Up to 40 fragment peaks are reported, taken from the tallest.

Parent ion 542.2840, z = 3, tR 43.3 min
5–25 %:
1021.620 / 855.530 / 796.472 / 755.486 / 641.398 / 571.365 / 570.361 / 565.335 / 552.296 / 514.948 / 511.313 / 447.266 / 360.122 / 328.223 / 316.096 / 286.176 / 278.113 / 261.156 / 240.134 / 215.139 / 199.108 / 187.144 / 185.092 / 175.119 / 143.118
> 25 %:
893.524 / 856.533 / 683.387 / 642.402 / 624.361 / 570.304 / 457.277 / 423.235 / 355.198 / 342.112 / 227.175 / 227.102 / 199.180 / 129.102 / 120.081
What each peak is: 175.119 y1, 423.235 y3, 570.304 y4, 683.387 y5, 796.472 y6, 893.524 y7, 447.266 y7++, 1021.620 y8, 511.313 y8++, 624.361 y10++, 552.296 y4-H2O, 360.122 b3-H2O, 355.198 internal PEK, 565.335 internal PEKPL, 120.081 imm. F
Likeliest peptide: ETM[Oxidation]PEKPLLFTFR 99%
Chemical formula: C75H117N17O21S | Error: -1.8 ppm | Matched intensity: 43% | Bond coverage: 8 of 12 | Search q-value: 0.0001 | Observed mass: 1623.830 Da | Order not fixed by the main ion series: E1-M3, P4-E5, T11-F12

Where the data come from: The protein sample was treated with trypsin for digestion. For these measurements the instrument was Orbitrap Exploris 480 and fragmentation was done by HCD.